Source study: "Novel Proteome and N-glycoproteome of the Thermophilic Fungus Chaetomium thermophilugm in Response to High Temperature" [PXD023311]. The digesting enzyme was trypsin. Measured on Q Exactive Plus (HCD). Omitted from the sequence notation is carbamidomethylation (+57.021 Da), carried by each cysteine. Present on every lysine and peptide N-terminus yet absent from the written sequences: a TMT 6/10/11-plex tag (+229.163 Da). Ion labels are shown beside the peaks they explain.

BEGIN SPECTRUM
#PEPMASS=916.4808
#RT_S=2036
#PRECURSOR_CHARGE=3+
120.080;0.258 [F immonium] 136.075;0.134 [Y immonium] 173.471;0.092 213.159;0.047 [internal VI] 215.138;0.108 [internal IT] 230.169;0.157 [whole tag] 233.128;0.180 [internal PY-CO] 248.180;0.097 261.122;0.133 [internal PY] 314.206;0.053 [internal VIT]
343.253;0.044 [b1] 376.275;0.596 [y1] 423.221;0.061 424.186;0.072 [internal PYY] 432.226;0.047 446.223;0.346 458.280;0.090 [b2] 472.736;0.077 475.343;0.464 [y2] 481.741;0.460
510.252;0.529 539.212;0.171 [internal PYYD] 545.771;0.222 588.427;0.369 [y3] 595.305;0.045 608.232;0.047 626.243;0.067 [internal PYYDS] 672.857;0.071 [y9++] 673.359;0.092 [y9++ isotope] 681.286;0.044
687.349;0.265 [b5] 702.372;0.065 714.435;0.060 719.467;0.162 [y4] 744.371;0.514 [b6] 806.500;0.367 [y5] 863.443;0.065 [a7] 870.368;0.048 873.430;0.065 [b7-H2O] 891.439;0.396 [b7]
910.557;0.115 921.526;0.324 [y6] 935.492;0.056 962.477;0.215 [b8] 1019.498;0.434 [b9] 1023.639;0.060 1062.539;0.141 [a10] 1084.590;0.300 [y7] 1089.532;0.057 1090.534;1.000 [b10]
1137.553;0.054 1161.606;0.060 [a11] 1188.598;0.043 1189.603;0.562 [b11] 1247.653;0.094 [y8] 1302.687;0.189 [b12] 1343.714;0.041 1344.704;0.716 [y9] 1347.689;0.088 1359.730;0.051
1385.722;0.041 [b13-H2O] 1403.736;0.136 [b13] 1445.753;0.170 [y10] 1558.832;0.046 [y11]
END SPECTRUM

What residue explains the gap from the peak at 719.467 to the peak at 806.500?
A difference of 87.033 is observed; it matches serine (S), residue mass 87.032.

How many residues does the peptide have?
Number of residues: 22.

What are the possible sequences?
1. LDGGN[+0.9840]GFAGAVITPYYDSMLVK (confidence 95%)

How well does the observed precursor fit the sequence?
Theoretical m/z = 916.4837, thus error = -3.2 ppm.

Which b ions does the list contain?
b1, b2, b5, b6, b7, b8, b9, b10, b11, b12 and b13.